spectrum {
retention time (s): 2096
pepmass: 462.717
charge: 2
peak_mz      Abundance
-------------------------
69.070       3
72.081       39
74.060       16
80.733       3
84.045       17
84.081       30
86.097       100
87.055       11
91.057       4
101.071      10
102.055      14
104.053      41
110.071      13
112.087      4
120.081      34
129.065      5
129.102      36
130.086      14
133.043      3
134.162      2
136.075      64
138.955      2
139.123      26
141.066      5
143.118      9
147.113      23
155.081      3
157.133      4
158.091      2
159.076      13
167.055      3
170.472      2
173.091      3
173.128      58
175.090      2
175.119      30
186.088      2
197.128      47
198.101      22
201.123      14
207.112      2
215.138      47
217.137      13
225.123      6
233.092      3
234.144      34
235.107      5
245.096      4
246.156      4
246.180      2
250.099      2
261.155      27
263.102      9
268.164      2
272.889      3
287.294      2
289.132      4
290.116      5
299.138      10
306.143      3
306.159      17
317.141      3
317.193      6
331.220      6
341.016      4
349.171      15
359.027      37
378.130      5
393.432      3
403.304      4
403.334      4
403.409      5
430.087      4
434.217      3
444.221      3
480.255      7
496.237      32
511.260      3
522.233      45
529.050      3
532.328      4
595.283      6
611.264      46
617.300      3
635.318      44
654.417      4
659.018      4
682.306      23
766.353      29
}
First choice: SAMLSEMR
Confidence: 0.99
Other contenders: nothing close
Modified residues: none; Monoisotopic mass: 923.4205 Da; Intensity explained: 29%; From protein: Putative alpha-actinin (G4VBW4); Order taken from the database: S1-A2, S5-E6
Explained peaks: imm(L/I) 86.097; y(4) 522.233; y(5) 635.318; imm(M) 104.053; y(1) 175.119; y(6) 766.353; imm(E-18) 84.045; y(2) 306.159; imm(E) 102.055; b(2) 159.076; b(2)-18 141.066; b(3) 290.116; y(2)-17 289.132; imm(R-17) 112.087; y(5)-18 617.300; y(1)-17 158.091

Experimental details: Biological source: Schistosoma mansoni. Sample details: material: esophageal fragment of adult worm; time: adult, 45 days after mouse infection. Enzymatic digestion was performed using trypsin. Mass spectrometer used: Q Exactive HF.